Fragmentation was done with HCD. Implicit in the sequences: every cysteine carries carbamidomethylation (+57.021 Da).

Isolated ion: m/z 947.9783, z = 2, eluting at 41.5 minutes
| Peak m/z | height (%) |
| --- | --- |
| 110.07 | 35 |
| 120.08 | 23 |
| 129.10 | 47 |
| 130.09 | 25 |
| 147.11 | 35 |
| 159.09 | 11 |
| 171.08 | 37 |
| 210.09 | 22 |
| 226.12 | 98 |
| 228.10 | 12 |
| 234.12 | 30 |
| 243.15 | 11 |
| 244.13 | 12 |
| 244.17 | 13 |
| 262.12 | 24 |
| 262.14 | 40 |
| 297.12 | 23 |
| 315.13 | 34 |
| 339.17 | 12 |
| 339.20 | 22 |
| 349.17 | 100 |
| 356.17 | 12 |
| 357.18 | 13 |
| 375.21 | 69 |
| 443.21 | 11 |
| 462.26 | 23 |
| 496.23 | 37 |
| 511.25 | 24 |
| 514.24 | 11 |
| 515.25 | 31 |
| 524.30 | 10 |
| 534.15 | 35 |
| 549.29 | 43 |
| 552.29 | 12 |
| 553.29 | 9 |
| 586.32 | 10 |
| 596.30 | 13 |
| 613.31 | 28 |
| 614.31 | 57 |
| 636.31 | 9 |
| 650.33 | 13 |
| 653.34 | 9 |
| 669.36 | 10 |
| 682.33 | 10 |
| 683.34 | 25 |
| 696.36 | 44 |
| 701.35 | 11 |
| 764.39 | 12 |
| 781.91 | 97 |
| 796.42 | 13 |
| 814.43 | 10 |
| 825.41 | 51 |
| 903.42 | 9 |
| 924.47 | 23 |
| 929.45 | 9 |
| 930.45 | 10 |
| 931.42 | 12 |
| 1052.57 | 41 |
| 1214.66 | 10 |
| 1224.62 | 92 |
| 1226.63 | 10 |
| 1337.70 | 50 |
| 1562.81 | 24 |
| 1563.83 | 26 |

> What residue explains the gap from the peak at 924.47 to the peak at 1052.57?
Between the peaks lies a gap of 128.10, matching lysine (K), for which the residue mass is 128.09.

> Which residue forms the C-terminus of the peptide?
Lysine, written K.

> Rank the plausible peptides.
GSTSPQIGDKVEFSISDK
Certainty: 99%

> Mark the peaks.
147.11 [y_1], 262.14 [y_2], 349.17 [y_3], 462.26 [y_4], 549.29 [y_5], 696.36 [y_6], 825.41 [y_7], 924.47 [y_8], 1052.57 [y_9], 1224.62 [y_11], 1337.70 [y_12], 669.36 [y_12²⁺], 1562.81 [y_14], 781.91 [y_14²⁺], 129.10 [y_1-H2O], 130.09 [y_1-NH3], 244.13 [y_2-H2O], 228.10 [b_3-H2O], 315.13 [b_4-H2O], 653.34 [b_7-H2O], 226.12 [int. PQ], 339.20 [int. PQI], 511.25 [int. PQIGD], 120.08 [imm. F]

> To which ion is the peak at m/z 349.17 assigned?
The m/z 349.17 peak is y_3, meaning the last 3 residues (SDK), charge 1+.

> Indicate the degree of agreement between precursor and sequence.
We calculate m/z 947.9733, so the error is +5.3 ppm.

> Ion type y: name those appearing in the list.
y1, y2, y3, y4, y5, y6, y7, y8, y9, y11, y12 and y14.